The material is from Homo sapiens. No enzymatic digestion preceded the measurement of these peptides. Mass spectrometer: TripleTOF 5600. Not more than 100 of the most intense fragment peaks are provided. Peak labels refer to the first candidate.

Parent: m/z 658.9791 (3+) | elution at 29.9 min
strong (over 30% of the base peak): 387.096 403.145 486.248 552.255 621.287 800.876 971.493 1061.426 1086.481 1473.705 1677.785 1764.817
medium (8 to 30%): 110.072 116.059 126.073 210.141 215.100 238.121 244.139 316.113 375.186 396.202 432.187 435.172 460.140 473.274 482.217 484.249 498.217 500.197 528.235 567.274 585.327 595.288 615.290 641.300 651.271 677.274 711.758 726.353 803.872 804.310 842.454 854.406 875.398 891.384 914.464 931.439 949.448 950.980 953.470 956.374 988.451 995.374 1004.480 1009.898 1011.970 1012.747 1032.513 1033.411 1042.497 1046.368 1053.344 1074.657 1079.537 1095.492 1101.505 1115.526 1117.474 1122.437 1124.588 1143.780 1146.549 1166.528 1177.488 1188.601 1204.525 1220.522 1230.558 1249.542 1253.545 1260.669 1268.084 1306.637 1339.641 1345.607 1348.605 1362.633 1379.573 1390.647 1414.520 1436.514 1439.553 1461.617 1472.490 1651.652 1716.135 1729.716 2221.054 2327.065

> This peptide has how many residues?
The peptide is 17 residues long.

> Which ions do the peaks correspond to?
641.300 [y5+], 971.493 [y8+ +CKV], 486.248 [y8++], 803.872 [y13++], 1677.785 [y14+ +A], 1764.817 [y15+ +S], 931.439 [y16++ +P], 484.249 [b5+], 1004.480 [b9+], 800.876 [b14++], 953.470 [y8-H2O+], 1473.705 [y12-H2O+], 595.288 [b6-H2O+], 110.072 [imm. H]

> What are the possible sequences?
LPSADEIYDCKVEHWGL 0.99

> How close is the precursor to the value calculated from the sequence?
-1.9 ppm, based on a calculated m/z of 658.9804.

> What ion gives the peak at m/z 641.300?
Ion: y5+. m/z: 641.300. Corresponds to the last 5 residues (EHWGL), charge 1+.

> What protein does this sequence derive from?
HLA class II histocompatibility antigen, DQ alpha 2 chain (HLA-DQA2, P01906), residues 180 to 196.